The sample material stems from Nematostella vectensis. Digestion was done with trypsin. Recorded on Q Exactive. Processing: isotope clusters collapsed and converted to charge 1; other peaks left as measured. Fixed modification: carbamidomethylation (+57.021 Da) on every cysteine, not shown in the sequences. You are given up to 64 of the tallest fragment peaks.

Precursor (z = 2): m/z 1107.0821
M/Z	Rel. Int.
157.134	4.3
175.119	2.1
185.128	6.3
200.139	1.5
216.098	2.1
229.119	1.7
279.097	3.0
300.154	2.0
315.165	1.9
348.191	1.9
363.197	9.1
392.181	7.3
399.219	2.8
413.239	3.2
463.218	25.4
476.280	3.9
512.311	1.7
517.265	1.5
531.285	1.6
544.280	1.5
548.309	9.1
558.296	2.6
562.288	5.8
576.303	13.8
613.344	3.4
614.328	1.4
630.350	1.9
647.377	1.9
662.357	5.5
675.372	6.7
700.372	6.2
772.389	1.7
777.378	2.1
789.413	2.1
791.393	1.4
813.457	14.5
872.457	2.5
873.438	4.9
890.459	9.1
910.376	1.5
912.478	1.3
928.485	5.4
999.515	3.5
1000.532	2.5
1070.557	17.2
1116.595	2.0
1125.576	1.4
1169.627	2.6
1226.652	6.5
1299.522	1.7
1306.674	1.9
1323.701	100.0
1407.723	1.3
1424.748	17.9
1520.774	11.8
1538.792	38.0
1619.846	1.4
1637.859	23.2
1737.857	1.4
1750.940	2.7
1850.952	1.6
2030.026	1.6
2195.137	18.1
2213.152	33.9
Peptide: ALYDIVNTPGVAADLSHISTR, secure
Theoretical neutral mass: 2212.1488 Da
Error: +0.4 ppm
Backbone bonds with an ion: 18 of 20
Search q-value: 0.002
From protein: Malate dehydrogenase (NEMVEDRAFT_v1g248519, A7T1J0)
Precursor neutral mass: 2212.150 Da
Specificity: one end was not made by the enzyme
Order not shown by the fragments: A1-L2, S19-T20
Marked peaks:
157.134	a2
175.119	y1
185.128	b2
216.098	int NT
229.119	int DI
279.097	int YD
300.154	int ADL
315.165	int VNT
348.191	b3
363.197	y3
392.181	int LYD
463.218	b4
476.280	y4
548.309	a5
558.296	b5-H2O
576.303	b5
613.344	y5
647.377	a6
662.357	y13^2+
675.372	b6
700.372	y6
772.389	b7-NH3
789.413	b7
813.457	y7
872.457	b8-H2O
873.438	b8-NH3
890.459	b8
928.485	y8
999.515	y9
1070.557	y10
1169.627	y11
1226.652	y12
1306.674	y13-NH3
1323.701	y13
1407.723	y14-NH3
1424.748	y14
1520.774	y15-H2O
1538.792	y15
1619.846	y16-H2O
1637.859	y16
1750.940	y17
1850.952	b18
2213.152	parent